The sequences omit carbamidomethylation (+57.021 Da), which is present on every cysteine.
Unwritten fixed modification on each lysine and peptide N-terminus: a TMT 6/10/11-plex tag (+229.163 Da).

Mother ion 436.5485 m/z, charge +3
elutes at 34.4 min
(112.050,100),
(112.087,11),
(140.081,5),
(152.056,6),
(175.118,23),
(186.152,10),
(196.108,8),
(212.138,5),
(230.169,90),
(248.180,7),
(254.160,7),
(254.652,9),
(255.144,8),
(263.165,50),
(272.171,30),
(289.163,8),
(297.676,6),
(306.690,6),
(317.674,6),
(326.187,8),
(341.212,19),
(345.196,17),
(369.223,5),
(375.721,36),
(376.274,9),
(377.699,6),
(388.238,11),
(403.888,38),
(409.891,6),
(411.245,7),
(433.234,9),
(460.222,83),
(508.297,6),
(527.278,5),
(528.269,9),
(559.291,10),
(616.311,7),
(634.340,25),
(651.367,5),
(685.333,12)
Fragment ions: y1 +R (175.118), y2 +P (272.171), y4^2 +PR (263.165), b1 +D (345.196), b2 +D (460.222), b3 +V (559.291), b4 +G (616.311), y2-H2O (254.160), y2-NH3 (255.144), y3-NH3 (411.245), y4-NH3 (508.297), y4-NH3^2 (254.652), y5-H3PO4^2 (297.676), y6-H3PO4 (651.367), y6-H3PO4^2 (326.187), y7-H3PO4^2 (375.721), y8-H3PO4^2 (433.234), b5-H3PO4 (685.333), precursor-H3PO4^3 (403.888), imm. R-NH3 (112.087), tag ion (230.169)
ID: DDVGS[Phospho]PRPR (prob. 99%)
Modified residues: phosphorylation on S5; Formula: C48[13C]4H88N16[15N]O20P; Mass error: +0.2 ppm; Explained intensity: 65%; Protein: Ras-related protein Rab-34, isoform NARR (RAB34, P0DI83); Order not fixed by the main ion series: P6-R7

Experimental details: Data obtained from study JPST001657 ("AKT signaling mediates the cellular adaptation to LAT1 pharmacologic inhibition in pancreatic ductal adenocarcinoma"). Taxonomy: Homo sapiens. Enzyme used for proteolysis: trypsin. Source instrument: Q Exactive.